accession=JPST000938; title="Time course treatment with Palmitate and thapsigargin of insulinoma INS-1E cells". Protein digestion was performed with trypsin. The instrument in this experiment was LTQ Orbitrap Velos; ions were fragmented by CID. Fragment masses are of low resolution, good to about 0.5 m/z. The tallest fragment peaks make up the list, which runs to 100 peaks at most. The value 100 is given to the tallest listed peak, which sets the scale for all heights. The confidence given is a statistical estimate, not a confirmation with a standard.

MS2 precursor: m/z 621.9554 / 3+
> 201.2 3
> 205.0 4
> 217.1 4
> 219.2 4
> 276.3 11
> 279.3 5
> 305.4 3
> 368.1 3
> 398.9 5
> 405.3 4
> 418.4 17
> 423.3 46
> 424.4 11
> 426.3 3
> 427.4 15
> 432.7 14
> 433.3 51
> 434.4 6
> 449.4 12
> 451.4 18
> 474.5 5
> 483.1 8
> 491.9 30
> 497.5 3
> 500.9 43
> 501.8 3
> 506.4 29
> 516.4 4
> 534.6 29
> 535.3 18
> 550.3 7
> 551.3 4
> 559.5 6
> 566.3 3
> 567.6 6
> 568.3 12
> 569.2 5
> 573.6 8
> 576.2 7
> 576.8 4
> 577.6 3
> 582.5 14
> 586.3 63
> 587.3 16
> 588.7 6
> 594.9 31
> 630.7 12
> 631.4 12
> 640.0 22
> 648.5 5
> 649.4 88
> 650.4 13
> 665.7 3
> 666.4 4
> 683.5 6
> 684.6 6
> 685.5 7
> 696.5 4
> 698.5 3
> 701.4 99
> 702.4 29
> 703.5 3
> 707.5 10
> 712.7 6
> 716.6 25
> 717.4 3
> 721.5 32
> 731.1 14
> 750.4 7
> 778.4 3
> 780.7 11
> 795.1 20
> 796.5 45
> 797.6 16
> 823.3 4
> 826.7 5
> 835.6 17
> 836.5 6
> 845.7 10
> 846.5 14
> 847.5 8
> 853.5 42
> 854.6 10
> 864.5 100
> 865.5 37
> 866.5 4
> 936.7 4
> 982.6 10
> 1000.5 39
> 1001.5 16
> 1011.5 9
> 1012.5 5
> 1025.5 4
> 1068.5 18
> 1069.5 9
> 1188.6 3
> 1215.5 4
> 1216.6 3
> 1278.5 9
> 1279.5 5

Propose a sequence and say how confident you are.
{"(itraq8)-QTDFGM(ox)YDYFTR": 0.99}

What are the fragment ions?
864.5 y6
701.4 y5
649.4 b3
586.3 y4
433.3 b1
423.3 y3
796.5 b4
500.9 b6++
853.5 b5
1000.5 b6
865.5 y6 M+1
721.5 b9++
491.9 b6-H2O++
506.4 a2 or y7++
702.4 y5 M+1
716.6 y11++
640.0 b8++
795.1 b10++
1068.5 y8
835.6 b5-H2O
1001.5 b6 M+1
587.3 y4 M+1
797.6 b4 M+1
427.4 b5++
432.7 y6++
582.5 b7++
846.5 y6-H2O
650.4 b3 M+1
568.3 y4-H2O
631.4 b3-H2O
276.3 y2
424.4 y3 M+1
707.5 y11-H2O++
845.7 b11++
854.6 b5 M+1
1069.5 y8 M+1
1278.5 b8
1011.5 y7
847.5 y6-H2O M+1
434.4 b1 M+1
569.2 y4-H2O M+1
1279.5 b8 M+1
1012.5 y7 M+1
516.4 b2-H2O
778.4 b4-H2O

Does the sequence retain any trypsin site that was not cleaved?
There are none.

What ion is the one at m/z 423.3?
At m/z 423.3: y3, corresponding to the last 3 residues (FTR), charge 1+.